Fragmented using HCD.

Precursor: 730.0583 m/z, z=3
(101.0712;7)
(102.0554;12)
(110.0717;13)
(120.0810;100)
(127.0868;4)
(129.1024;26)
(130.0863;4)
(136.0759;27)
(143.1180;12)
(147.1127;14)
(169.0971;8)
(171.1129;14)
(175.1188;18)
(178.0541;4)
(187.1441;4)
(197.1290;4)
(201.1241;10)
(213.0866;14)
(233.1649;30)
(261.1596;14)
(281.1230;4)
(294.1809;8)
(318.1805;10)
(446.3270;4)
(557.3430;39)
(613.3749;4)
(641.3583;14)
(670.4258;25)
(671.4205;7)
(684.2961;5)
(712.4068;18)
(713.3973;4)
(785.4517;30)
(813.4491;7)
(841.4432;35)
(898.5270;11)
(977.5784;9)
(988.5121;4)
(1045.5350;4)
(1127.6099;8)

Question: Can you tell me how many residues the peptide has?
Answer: Residues: 20.

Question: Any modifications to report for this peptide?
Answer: None to report.

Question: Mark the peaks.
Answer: 175.12: y1 | 557.34: y5 | 670.43: y6 | 785.45: y7 | 898.53: y8 | 641.36: b5 | 712.41: b6 | 841.44: b7 | 988.51: b8 | 1045.54: b9 | 813.45: a7 | 169.10: int PA | 102.06: immonium E | 120.08: immonium F

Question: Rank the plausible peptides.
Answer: {"REELLAEFGSGTLDLPALTR": "confident"}

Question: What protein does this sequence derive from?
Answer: Epiplakin (EPPK1, P58107), residues 2550 to 2569.

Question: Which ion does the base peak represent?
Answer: Identity of m/z 120.0810: immonium F - the immonium ion of phenylalanine.